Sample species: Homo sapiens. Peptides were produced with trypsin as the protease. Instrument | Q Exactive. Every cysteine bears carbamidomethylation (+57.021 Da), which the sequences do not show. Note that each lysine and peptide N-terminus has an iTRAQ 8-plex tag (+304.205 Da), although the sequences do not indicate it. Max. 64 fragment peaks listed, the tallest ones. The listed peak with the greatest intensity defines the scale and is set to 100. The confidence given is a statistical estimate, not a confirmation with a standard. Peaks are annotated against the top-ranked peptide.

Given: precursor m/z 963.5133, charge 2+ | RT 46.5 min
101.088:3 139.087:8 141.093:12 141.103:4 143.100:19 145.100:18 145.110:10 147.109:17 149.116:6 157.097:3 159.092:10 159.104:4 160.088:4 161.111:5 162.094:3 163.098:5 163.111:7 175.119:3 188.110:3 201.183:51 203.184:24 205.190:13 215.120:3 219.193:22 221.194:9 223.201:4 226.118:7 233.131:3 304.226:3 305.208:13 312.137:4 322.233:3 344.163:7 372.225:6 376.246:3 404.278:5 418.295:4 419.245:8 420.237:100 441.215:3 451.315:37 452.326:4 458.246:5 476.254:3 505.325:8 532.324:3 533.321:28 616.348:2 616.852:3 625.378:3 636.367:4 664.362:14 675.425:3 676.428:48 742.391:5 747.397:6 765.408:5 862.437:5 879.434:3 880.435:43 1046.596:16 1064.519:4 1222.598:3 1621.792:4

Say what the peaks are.
451.315 -> y(1), 676.428 -> y(3), 1046.596 -> y(6), 420.237 -> b(1), 533.321 -> b(2), 664.362 -> b(3), 765.408 -> b(4), 880.435 -> b(5), 1064.519 -> b(7), 747.397 -> b(4)-18, 505.325 -> a(2), 636.367 -> a(3), 226.118 -> int(PQ), 159.092 -> immonium W

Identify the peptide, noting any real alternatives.
DIMTDPSWPQK
Confidence: secure, 99%
Alternatives: -

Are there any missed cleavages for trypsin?
No missed cleavages.

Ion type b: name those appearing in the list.
b1, b2, b3, b4, b5 and b7.